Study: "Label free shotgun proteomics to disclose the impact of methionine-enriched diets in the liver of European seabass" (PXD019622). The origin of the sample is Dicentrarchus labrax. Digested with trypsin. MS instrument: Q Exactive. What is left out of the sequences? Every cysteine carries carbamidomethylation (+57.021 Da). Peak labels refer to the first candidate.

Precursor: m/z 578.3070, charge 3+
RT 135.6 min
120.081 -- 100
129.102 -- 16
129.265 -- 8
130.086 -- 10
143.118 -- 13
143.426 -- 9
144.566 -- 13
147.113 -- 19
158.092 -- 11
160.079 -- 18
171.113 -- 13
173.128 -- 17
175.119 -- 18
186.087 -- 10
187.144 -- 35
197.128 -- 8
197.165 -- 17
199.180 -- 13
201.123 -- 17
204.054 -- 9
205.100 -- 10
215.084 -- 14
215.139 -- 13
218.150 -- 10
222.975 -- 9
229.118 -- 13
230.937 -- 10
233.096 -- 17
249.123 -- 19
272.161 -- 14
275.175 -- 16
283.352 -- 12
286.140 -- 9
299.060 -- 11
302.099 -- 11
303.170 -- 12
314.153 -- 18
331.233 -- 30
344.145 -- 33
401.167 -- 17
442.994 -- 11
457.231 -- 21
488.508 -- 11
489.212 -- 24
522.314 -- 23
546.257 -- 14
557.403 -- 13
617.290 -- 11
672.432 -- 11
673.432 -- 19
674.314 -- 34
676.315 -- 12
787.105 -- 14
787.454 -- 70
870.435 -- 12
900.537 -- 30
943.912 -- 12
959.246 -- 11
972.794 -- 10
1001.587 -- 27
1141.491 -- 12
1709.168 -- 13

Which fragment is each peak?
y7 at 787.454; LDD internal at 344.145; y3 at 331.233; y8 at 900.537; y9 at 1001.587; LDDL internal at 457.231; y1 at 147.113; b3-H2O at 314.153; b2 at 233.096; y2-NH3 at 201.123; VADD internal at 401.167; y1-H2O at 129.102; TVA internal at 272.161; b2-H2O at 215.084; y5 at 557.403; ADD internal at 302.099; y6 at 672.432; y2 at 218.150; a2 at 205.100; y1-NH3 at 130.086; VAD internal at 286.140

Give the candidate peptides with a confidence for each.
MTVADDVTLDDLILAK (prob. 99%)

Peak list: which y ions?
y1, y2, y3, y5, y6, y7, y8 and y9.

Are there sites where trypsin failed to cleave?
No missed cleavages.

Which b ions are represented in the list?
b2.

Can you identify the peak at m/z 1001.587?
The annotation at m/z 1001.587 is y9, which stands for the last 9 residues (TLDDLILAK), charge 1+.